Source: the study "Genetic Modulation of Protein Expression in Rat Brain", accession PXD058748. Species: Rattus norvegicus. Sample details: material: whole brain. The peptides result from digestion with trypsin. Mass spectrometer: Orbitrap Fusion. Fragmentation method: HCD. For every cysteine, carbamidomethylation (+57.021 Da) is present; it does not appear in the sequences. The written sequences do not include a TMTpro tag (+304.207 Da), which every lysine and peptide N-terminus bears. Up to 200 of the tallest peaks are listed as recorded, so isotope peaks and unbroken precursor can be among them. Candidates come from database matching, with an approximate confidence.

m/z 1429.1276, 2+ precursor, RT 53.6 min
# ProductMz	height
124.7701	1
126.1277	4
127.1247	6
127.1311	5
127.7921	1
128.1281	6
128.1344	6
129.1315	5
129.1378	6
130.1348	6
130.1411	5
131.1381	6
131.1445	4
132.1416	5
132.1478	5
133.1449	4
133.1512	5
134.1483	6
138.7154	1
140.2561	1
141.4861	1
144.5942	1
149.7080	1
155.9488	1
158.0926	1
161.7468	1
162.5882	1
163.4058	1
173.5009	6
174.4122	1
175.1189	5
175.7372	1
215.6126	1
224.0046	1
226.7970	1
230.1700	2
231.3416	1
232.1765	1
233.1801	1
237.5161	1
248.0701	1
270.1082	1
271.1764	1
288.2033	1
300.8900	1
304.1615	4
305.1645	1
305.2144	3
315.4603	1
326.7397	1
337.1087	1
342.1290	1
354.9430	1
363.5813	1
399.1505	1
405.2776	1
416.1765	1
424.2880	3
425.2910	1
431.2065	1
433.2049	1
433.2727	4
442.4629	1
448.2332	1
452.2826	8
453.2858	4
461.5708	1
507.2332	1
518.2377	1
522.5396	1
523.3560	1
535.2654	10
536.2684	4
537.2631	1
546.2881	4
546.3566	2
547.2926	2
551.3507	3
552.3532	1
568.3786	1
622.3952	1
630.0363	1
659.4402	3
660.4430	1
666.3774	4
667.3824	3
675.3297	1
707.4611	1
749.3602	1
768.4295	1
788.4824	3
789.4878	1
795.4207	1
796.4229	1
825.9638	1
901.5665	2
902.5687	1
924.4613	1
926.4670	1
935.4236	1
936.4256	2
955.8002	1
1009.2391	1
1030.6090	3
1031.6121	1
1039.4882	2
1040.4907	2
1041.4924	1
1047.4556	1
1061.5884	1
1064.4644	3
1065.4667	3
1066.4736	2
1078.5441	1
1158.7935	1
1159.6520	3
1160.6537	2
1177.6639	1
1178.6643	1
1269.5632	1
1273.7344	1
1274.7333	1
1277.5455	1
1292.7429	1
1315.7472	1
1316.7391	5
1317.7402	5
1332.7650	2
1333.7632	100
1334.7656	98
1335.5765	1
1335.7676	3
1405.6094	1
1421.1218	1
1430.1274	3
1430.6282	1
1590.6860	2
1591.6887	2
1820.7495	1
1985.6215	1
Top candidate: FVDEEDGGDGQAGPDEGEVDSCLR
How sure: good, 90%
Molecular formula: C110[13C]7H178N30[15N]2O49S | Theoretical neutral mass: 2856.2317 Da | Matched intensity: 35% | Cleavages seen: 13 of 23 | Organism: Rattus norvegicus | Neutral mass: 2856.241 Da | Residues whose order the peaks leave open: G7-D15, G17-E18, V19-D20
Peak assignments:
| m/z | ion |
|---|---|
| 126.1277 | reporter |
| 127.1247 | reporter |
| 127.1311 | reporter |
| 128.1281 | reporter |
| 128.1344 | reporter |
| 129.1315 | reporter |
| 129.1378 | reporter |
| 130.1348 | reporter |
| 130.1411 | reporter |
| 131.1381 | reporter |
| 131.1445 | reporter |
| 132.1416 | reporter |
| 132.1478 | reporter |
| 133.1449 | reporter |
| 133.1512 | reporter |
| 134.1483 | reporter |
| 158.0926 | y1-NH3 |
| 175.1189 | y1 |
| 270.1082 | GPD internal |
| 271.1764 | y2-NH3 |
| 288.2033 | y2 |
| 305.2144 | intact tag |
| 342.1290 | PDE internal |
| 399.1505 | GPDE internal |
| 424.2880 | a1 |
| 425.2910 | a1 M+1 |
| 431.2065 | y3-NH3 |
| 448.2332 | y3 |
| 452.2826 | b1 |
| 453.2858 | b1 M+1 |
| 518.2377 | y4-NH3 |
| 523.3560 | a2 |
| 535.2654 | y4 |
| 536.2684 | y4 M+1 |
| 551.3507 | b2 |
| 552.3532 | b2 M+1 |
| 666.3774 | b3 |
| 667.3824 | b3 M+1 |
| 749.3602 | y6 |
| 795.4207 | b4 |
| 796.4229 | b4 M+1 |
| 924.4613 | b5 |
| 935.4236 | y8 |
| 1039.4882 | b6 |
| 1040.4907 | b6 M+1 |
| 1041.4924 | b6 M+2 |
| 1064.4644 | y9 |
| 1065.4667 | y9 M+1 |
| 1066.4736 | y9 M+2 |